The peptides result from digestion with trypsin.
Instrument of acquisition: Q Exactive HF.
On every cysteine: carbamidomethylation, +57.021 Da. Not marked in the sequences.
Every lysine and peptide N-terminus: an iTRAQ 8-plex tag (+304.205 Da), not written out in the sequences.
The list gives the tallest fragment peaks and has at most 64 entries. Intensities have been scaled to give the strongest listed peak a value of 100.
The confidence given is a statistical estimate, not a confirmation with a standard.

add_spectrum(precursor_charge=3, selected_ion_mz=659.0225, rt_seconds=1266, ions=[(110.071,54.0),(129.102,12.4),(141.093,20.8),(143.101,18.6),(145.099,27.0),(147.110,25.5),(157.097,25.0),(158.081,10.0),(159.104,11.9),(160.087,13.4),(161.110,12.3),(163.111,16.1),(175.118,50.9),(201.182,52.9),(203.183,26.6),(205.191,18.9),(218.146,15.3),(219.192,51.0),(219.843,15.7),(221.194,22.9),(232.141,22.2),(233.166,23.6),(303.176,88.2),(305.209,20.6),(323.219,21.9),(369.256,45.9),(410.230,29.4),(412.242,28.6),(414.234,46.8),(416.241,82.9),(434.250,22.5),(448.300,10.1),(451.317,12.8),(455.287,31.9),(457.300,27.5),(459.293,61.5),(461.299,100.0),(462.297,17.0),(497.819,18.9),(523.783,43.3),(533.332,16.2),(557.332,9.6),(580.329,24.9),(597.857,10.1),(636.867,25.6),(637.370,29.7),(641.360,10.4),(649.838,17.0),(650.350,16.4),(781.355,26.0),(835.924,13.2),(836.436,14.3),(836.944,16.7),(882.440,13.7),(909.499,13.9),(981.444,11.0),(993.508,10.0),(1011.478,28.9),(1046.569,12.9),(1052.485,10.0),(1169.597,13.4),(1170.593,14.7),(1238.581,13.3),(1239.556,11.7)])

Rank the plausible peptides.
KWAAEPEHDQR
Conf.: 0.99

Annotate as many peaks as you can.
110.071 (imm. H); 175.118 (y1); 303.176 (y2); 305.209 (tag ion); 369.256 (b1++); 462.297 (b2++); 497.819 (b3++); 533.332 (b4++); 597.857 (b5++); 637.370 (b6-H2O++); 781.355 (y6); 836.944 (b9++); 981.444 (y8); 1052.485 (y9)

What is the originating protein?
Cytochrome c1, heme protein, mitochondrial (C7M84_004636, A0A3R7QSN8), residues 257 to 267.

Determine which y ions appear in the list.
y1, y2, y6, y8 and y9.

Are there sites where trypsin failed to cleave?
Missed cleavages: 1; C-terminal to K1.

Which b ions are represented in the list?
b1, b2, b3, b4, b5 and b9.